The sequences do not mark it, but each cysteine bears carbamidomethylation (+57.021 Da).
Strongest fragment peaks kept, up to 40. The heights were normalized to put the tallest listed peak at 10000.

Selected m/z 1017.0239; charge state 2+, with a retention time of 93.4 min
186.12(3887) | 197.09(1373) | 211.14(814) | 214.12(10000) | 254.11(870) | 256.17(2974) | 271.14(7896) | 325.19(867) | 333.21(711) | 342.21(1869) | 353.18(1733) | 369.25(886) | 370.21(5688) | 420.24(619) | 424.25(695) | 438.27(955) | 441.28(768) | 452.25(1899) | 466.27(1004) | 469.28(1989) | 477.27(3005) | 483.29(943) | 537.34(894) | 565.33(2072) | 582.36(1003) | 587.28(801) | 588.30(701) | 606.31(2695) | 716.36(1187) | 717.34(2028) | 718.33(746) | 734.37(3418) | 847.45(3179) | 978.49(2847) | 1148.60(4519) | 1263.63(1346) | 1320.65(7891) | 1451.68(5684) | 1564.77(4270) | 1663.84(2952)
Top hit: NVGVVLMGDGLMIQEGSSVK
Assignment confidence: near certain, 99%
Mods: none; Calculated mass: 2032.0333 Da; Bonds covered: 15 of 19; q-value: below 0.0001; Precursor neutral mass: 2032.033 Da; Order not shown by the fragments: N1-V2, G10-L11, S18-K20
Fragment annotation: 333.21 = y3 | 420.24 = y4 | 477.27 = y5 | 606.31 = y6 | 734.37 = y7 | 847.45 = y8 | 978.49 = y9 | 1148.60 = y11 | 1263.63 = y12 | 1320.65 = y13 | 1451.68 = y14 | 1564.77 = y15 | 1663.84 = y16 | 214.12 = b2 | 271.14 = b3 | 370.21 = b4 | 469.28 = b5 | 582.36 = b6 | 588.30 = y6-H2O | 716.36 = y7-H2O | 717.34 = y7-NH3 | 197.09 = b2-NH3 | 254.11 = b3-NH3 | 353.18 = b4-NH3 | 452.25 = b5-NH3 | 565.33 = b6-NH3 | 186.12 = a2 | 342.21 = a4 | 441.28 = a5 | 256.17 = int(VGV) | 369.25 = int(GVVL)

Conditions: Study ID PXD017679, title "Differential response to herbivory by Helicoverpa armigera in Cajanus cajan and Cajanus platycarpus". The biological material was derived from Cajanus cajan. The sample: material: leaf. The digest was prepared with trypsin. The instrument was Q Exactive HF.